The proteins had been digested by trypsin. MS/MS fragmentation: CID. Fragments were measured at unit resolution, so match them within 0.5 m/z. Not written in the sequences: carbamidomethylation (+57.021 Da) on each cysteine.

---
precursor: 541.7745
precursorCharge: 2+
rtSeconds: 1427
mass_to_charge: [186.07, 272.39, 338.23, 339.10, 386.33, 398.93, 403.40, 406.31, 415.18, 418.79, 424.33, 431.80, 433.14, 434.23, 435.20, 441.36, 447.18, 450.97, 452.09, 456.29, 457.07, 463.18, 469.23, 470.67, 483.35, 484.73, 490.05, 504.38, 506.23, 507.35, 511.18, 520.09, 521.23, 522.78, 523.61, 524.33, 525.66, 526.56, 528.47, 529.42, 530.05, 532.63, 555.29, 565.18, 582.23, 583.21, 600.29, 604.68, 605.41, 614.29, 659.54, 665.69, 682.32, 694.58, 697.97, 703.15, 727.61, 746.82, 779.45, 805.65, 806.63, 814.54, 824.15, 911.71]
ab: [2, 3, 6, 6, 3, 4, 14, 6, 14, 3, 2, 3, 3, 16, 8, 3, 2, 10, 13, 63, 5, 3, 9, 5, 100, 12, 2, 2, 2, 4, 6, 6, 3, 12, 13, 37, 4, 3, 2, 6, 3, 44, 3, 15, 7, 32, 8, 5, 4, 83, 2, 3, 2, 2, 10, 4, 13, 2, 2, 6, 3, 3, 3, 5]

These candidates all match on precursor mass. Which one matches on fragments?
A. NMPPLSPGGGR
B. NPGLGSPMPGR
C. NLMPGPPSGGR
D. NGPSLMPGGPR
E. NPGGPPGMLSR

Selected: D, NGPSLMPGGPR.

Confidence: 99%
Fragment annotation:
y5	483.35
y6	614.29
y9++	456.29
precursor-H2O++	532.63
b6-NH3	583.21
y10++	484.73
b5	469.23
b6	600.29
b6-H2O	582.23
b4-H2O	338.23
y4	386.33